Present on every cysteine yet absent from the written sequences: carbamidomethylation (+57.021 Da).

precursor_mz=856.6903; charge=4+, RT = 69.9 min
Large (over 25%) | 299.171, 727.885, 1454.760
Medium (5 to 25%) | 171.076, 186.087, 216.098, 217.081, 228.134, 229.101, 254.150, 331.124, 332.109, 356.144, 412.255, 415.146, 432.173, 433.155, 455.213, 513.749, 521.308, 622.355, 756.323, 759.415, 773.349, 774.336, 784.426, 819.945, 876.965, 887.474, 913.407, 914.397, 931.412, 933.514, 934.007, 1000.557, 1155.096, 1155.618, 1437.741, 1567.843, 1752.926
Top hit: TN[+0.9840]DTPMIGTLAGANSLLNALPEEVIQHTFNLK (prob. 50%); alternatively TNDTPMIGTLAGAN[+0.9840]SLLNALPEEVIQHTFNLK (prob. 35%); alternatively something else (prob. 15%)
Taxon: Glycine max
Peak labels for the leading candidate: 186.087 internal AN, 217.081 b_2, 228.134 internal LN, 229.101 internal PM, 299.171 internal LNA, 332.109 b_3, 356.144 internal PEE, 412.255 internal LLNA, 415.146 b_4-H2O, 433.155 b_4, 455.213 internal PEEV, 521.308 y_4, 622.355 y_5, 727.885 y_12++, 756.323 b_7-H2O, 759.415 y_6, 774.336 b_7, 784.426 y_13++, 819.945 y_14++, 876.965 y_15++, 887.474 y_7, 914.397 b_9-H2O, 933.514 y_16++, 1000.557 y_8, 1437.741 y_12-NH3, 1454.760 y_12, 1567.843 y_13, 1752.926 y_15

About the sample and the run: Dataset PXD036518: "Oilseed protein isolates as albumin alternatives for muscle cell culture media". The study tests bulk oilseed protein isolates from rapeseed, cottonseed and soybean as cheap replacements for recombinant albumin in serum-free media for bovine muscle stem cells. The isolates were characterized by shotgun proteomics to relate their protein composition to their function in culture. The sample: organism: Glycine max; material: soybean protein isolate; extract: alkaline extraction, acid precipitation, soluble at pH 7.2, ultrafiltration 3 kDa. Proteolytic enzyme: trypsin. Instrument = Orbitrap Exploris 480; fragmentation = HCD.